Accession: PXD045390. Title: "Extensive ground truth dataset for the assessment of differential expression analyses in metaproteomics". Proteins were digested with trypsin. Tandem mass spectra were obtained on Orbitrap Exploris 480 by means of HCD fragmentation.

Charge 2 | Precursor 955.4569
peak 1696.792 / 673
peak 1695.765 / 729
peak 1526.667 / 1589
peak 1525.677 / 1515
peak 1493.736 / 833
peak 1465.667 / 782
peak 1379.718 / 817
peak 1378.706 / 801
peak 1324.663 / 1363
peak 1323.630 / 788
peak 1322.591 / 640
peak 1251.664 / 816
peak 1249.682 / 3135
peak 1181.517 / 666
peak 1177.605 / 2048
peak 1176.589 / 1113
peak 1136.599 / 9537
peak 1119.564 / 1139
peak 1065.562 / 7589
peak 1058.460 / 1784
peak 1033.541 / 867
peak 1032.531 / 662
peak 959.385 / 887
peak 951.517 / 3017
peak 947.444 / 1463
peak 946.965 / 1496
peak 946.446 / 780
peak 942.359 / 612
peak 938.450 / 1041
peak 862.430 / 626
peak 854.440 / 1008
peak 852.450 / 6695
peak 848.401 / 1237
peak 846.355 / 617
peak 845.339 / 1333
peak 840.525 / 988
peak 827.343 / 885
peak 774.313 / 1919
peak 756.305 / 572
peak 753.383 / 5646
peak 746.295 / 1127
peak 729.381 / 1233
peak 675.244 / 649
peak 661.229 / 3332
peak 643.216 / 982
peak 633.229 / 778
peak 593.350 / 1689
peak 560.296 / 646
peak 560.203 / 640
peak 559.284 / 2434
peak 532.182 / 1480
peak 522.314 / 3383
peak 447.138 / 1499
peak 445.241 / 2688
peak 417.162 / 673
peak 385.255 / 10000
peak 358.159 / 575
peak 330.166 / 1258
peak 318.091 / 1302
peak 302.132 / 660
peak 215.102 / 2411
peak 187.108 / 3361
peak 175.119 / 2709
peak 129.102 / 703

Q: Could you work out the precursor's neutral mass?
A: M = (m/z − 1.00728) × 2 = 1908.899 Da.

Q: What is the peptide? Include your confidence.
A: DVSDDELANVVC[Carbamidomethyl]AHPLR
Confidence in the match: 0.99
Other candidates: none

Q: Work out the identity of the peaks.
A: y1 at 175.119; a2 at 187.108; b2 at 215.102; b3 at 302.132; internal SDD at 318.091; internal DEL at 358.159; y3 at 385.255; b4 at 417.162; internal SDDE at 447.138; y4 at 522.314; b5 at 532.182; y10-NH3(2+) at 560.296; y5 at 593.350; b6-H2O at 643.216; b6 at 661.229; y6 at 753.383; b7-H2O at 756.305; b7 at 774.313; b8-H2O at 827.343; b8 at 845.339; y15(2+) at 848.401; y7 at 852.450; b9-NH3 at 942.359; p-H2O(2+) at 946.446; y8 at 951.517; b9 at 959.385; b10 at 1058.460; y9 at 1065.562; y10-NH3 at 1119.564; y10 at 1136.599; y11 at 1249.682; y12 at 1378.706; y12+i at 1379.718; y13 at 1493.736

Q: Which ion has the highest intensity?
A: m/z 385.255 corresponds to y3, i.e. the last 3 residues (PLR), charge 1+.

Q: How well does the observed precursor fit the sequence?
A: Against the calculated m/z of 955.4573, the error is -0.4 ppm.

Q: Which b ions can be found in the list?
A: b2, b3, b4, b5, b6, b7, b8, b9 and b10.